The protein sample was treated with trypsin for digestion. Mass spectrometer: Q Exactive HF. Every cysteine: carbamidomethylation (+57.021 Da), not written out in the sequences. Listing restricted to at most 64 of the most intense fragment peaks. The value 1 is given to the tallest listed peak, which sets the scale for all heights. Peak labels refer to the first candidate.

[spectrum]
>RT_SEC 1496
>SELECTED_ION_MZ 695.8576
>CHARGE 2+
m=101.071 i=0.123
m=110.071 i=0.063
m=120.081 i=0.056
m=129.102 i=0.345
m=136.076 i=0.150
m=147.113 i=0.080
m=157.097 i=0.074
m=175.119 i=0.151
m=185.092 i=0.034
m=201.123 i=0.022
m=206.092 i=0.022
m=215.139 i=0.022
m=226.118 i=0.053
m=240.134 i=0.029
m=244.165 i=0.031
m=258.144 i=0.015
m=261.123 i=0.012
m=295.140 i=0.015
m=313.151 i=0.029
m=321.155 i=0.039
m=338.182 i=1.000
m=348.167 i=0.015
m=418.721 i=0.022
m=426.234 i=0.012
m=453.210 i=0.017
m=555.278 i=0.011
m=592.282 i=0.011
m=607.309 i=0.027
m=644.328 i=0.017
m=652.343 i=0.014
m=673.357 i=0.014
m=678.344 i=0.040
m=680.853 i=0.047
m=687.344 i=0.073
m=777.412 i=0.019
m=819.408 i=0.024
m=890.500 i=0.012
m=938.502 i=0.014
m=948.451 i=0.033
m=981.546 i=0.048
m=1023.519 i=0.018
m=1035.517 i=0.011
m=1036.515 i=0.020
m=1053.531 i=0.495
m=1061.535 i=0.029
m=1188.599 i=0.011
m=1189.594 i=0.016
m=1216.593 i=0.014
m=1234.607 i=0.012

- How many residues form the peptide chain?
  11 residues in total.

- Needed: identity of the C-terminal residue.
  R, arginine.

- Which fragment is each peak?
  y1 = 175.12, y2 = 338.18, y3 = 453.21, y6++ = 418.72, y10++ = 652.34, b2 = 185.09, b3 = 313.15, b4 = 426.23, b5 = 555.28, b8 = 938.50, b9 = 1053.53, b10 = 1216.59, y2-NH3 = 321.16, y4-NH3 = 592.28, y6-NH3 = 819.41, y7-NH3 = 948.45, y8-NH3 = 1061.54, y9-NH3 = 1189.59, b3-H2O = 295.14, b9-H2O = 1035.52, a2 = 157.10, a10 = 1188.60, p-NH3++ = 687.34, internal PQ = 226.12, Q immonium = 101.07, Y immonium = 136.08

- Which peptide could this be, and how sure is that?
  - SPQLENLRDYR (99%)